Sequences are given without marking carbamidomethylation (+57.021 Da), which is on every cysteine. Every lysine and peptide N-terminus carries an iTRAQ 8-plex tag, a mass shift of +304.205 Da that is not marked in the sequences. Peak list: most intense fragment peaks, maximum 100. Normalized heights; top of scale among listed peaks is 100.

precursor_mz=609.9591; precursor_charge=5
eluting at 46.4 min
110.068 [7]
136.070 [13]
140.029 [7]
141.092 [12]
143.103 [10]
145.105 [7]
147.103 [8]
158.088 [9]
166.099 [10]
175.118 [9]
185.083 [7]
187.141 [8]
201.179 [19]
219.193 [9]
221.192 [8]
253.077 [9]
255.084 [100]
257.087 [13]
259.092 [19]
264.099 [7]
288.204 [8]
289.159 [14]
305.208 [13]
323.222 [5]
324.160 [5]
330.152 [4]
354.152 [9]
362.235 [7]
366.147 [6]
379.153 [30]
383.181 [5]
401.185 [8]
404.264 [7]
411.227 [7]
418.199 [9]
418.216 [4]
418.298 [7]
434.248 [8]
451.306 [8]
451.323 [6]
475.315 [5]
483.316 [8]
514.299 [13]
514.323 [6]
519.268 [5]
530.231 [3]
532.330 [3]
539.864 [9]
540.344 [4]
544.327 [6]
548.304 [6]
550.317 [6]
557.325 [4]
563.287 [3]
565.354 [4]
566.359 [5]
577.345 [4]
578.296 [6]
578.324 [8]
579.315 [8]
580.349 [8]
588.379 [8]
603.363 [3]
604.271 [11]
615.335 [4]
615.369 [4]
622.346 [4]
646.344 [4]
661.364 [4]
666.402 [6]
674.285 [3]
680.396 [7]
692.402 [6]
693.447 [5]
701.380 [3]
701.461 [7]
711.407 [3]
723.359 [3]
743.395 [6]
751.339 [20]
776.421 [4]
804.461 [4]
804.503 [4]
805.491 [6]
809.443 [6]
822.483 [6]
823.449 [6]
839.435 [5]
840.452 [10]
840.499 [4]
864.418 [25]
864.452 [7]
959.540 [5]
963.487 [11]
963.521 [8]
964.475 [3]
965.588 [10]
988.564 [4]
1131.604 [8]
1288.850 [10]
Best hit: KLN(deam)LPILPTTTIGSFPQTPELR
Match probability: 0.85
Not ruled out: something unlisted, 0.15
Elemental formula: C126[13C]14H233N33[15N]2O39; Matched intensity: 11%; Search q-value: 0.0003; Measured neutral mass: 3044.759 Da; Order not fixed by the main ion series: K1-N3, P8-F15, P19-E20
Ions assigned: 175.118 y1; 288.204 y2; 483.316 b3++; 514.299 y4; 539.864 b4++; 588.379 b5++; 615.335 y5; 701.461 b7++; 743.395 y6; 840.452 y7; 1288.850 b6

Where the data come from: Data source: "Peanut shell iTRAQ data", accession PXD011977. Source species: Arachis hypogaea. Recorded for this sample: run type: fraction series; material: shell; extract: high-pH reversed-phase peptide fraction; itraq channels: mixed treatment conditions. Enzymatic digestion was performed using trypsin. Instrument = TripleTOF 5600.